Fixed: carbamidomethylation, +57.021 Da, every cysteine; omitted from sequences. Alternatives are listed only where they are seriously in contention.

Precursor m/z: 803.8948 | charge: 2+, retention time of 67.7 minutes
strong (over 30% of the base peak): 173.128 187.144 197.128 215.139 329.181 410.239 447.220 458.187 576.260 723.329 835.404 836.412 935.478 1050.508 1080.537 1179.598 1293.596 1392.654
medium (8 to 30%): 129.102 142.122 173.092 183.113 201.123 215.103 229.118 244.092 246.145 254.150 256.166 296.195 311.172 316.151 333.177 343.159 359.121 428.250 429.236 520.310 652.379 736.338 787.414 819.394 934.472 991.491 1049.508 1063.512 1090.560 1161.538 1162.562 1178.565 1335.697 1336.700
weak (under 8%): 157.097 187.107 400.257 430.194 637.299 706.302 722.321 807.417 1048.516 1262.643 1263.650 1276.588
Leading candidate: ITVDQDVIFENGEK
Certainty: good
Modified residues: none; Formula: C70H111N17O26; Theoretical neutral mass: 1605.7886 Da; Precursor error: -8.4 ppm; Bond coverage: 10 of 13; Species: Streptococcus mutans
Fragment assignments: 129.102 y1-H2O, 173.128 internal TV-CO, 183.113 internal TV-H2O, 187.107 internal VD-CO, 187.144 a2, 197.128 b2-H2O, 201.123 internal TV, 215.103 internal VD, 215.139 b2, 244.092 internal DQ, 296.195 b3-H2O, 316.151 y3-NH3, 333.177 y3, 343.159 internal VDQ, 359.121 internal DQD, 429.236 b4, 430.194 y4-NH3, 447.220 y4, 458.187 internal VDQD, 576.260 y5, 706.302 y6-NH3, 723.329 y6, 819.394 y7-NH3, 836.412 y7, 935.478 y8, 1050.508 y9, 1161.538 y10-NH3, 1178.565 y10, 1293.596 y11, 1392.654 y12

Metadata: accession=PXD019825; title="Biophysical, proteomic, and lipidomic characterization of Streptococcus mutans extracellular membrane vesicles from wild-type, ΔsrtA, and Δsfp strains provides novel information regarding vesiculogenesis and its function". The sample was taken from Streptococcus mutans serotype C. Conditions of this sample: material: cytoplasmic membrane; medium: Terleckyj defined medium; genotype: sfp deletion. Digestion of the proteins employed trypsin. Data were collected on Q Exactive HF.